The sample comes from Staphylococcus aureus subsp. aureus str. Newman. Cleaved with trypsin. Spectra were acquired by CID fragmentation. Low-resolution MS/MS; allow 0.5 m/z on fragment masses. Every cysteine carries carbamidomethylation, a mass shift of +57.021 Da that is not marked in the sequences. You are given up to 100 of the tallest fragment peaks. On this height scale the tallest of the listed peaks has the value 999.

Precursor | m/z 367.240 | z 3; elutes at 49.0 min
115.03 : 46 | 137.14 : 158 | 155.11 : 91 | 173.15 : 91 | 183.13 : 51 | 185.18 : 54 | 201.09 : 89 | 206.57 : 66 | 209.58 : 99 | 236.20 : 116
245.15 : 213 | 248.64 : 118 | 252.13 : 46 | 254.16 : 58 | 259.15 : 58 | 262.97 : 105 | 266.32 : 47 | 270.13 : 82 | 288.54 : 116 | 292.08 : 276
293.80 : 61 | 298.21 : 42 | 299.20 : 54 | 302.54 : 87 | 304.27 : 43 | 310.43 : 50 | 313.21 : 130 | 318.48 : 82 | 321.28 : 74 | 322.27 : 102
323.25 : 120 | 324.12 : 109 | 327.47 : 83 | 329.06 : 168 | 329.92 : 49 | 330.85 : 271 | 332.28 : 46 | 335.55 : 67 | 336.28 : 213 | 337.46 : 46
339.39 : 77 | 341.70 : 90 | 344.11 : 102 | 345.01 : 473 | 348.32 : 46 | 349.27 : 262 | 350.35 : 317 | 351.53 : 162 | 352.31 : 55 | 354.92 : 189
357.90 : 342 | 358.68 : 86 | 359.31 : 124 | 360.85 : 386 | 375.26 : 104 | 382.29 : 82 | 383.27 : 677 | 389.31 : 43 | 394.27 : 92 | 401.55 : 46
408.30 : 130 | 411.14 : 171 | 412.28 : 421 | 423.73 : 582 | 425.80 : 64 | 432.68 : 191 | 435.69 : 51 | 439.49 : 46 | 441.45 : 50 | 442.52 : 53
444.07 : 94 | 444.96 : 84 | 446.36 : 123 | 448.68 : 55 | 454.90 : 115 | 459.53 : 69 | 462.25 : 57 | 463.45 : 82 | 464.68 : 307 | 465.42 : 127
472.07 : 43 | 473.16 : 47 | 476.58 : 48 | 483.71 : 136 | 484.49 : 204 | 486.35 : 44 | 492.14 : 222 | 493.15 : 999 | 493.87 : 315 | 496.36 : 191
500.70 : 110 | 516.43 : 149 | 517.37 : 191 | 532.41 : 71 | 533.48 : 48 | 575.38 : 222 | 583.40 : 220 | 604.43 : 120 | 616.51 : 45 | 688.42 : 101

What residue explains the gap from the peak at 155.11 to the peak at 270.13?
A gap of 115.02 fits aspartate (D), residue mass 115.03.

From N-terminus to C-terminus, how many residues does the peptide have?
Residues: 10.

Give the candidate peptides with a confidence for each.
1. VK[Label:13C(6)15N(2)]PIASIIDK[Label:13C(6)15N(2)] (0.99)

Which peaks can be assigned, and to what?
y1 +K[Label:13C(6)15N(2)] = 155.11 | y2 +D = 270.13 | y3 +I = 383.27 | y4 +I = 496.36 | y5 +S = 583.40 | b2 +VK[Label:13C(6)15N(2)] = 236.20 | b4 +PI = 446.36 | b5 +A = 517.37 | b6 +S = 604.43 | b7++ +I = 359.31 | y2-H2O = 252.13 | b7-H2O++ = 350.35